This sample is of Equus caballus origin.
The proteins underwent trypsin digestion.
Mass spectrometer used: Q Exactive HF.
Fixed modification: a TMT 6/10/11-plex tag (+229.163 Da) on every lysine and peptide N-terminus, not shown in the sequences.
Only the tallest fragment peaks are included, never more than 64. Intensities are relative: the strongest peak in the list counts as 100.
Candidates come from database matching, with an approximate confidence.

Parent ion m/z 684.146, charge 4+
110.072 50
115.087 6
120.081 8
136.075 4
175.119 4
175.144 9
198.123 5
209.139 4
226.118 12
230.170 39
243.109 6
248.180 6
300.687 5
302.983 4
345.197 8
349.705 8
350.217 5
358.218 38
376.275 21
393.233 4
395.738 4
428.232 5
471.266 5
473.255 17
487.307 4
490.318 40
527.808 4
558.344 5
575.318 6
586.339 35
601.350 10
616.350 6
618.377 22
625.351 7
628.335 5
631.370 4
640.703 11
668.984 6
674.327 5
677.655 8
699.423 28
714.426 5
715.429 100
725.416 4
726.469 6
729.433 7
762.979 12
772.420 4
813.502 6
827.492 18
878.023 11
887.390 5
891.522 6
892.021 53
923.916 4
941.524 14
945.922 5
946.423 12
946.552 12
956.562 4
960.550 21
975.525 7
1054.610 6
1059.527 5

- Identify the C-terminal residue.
  The residue is lysine (K).

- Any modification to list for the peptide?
  No modification to report.

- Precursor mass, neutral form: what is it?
  2732.555 Da, obtained as 4 × (m/z − 1.00728).

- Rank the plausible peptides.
  DQLIQNLLKEEHVPQNK (prob. 99%)

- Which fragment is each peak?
  m/z 110.072: immonium H
m/z 198.123: internal-PQ-CO
m/z 226.118: internal-PQ
m/z 230.170: cleaved tag
m/z 243.109: internal-QN
m/z 345.197: b1
m/z 349.705: y4-NH3++
m/z 358.218: y4++
m/z 376.275: y1
m/z 473.255: b2
m/z 487.307: internal-KE
m/z 490.318: y2
m/z 558.344: a3
m/z 586.339: b3
m/z 601.350: y3-NH3
m/z 616.350: internal-KEE
m/z 618.377: y3
m/z 640.703: b12+++
m/z 699.423: b4
m/z 715.429: y4
m/z 729.433: internal-LKEE
m/z 762.979: b9++
m/z 892.021: b11++
m/z 941.524: b6
m/z 960.550: b12++
m/z 1054.610: b7

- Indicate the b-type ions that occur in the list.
  b1, b2, b3, b4, b6, b7, b9, b11 and b12.

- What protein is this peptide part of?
  L-lactate dehydrogenase (LDHA, A0A9L0S7B8), residues 100 to 116.

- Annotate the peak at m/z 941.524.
  The ion observed at m/z 941.524 is b6. It represents the first 6 residues (DQLIQN), charge 1+.

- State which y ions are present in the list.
  y1, y2, y3 and y4.